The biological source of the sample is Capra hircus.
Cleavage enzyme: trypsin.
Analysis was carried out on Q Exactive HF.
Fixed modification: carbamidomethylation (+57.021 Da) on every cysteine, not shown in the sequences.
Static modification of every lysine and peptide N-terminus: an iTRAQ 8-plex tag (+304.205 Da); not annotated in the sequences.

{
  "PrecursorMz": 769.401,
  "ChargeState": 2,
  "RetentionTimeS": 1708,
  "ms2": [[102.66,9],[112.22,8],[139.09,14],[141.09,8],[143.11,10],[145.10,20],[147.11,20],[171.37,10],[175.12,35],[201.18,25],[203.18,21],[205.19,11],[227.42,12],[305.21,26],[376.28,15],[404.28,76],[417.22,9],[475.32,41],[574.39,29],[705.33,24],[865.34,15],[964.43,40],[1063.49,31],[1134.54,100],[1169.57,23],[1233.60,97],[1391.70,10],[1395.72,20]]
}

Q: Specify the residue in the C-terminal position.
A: R (arginine).

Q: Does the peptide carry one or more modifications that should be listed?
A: The answer is no.

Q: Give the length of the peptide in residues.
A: 11 residues long.

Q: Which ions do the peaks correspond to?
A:
- y1 +R, 175.12
- y3 +QN, 417.22
- y6 +SSN, 705.33
- y8 +VC, 964.43
- y9 +V, 1063.49
- y10 +A, 1134.54
- b1 +V, 404.28
- b2 +A, 475.32
- b3 +V, 574.39
- a1, 376.28
- intact tag, 305.21

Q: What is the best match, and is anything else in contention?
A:
- VAVVCSSNQNR, high